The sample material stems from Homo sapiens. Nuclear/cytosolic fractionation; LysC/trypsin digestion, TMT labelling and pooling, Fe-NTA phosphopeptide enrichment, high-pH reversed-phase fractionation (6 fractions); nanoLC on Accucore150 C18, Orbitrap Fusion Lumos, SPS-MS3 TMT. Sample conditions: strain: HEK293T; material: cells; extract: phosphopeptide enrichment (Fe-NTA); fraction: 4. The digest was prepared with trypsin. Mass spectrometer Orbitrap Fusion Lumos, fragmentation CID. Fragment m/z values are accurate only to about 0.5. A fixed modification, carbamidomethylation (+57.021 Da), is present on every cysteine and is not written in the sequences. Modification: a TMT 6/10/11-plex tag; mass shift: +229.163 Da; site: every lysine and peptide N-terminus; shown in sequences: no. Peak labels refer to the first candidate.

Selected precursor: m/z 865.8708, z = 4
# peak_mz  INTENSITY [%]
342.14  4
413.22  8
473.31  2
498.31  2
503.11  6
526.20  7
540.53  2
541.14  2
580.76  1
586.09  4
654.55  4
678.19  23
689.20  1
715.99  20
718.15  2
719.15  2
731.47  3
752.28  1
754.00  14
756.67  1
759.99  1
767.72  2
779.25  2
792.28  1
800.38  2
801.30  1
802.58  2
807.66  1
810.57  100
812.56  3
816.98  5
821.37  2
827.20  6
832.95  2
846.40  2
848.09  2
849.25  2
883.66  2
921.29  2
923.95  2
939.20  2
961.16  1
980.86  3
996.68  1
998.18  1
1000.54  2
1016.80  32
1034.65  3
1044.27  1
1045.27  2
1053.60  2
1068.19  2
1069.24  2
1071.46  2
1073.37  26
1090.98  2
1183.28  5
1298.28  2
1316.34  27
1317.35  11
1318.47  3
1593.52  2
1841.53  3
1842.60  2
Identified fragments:
810.57,b13(2+)
1016.80,b17(2+)
1316.34,y11
1073.37,b18(2+)
754.00,b12(2+)
1317.35,y11 M+1
654.55,b10(2+)
1841.53,y16
980.86,b16(2+)
1298.28,y11-H2O
719.15,y6-H2O
1842.60,y16 M+1
Ranked matches: {"MLPHAPGVQM(+15.99)QAIPEDAIPEES(+79.97)GDEDEDD": "75%", "M(+15.99)LPHAPGVQMQAIPEDAIPEES(+79.97)GDEDEDD": "15%"}
Protein's organism: Homo sapiens
Neutral mass: 3459.454 Da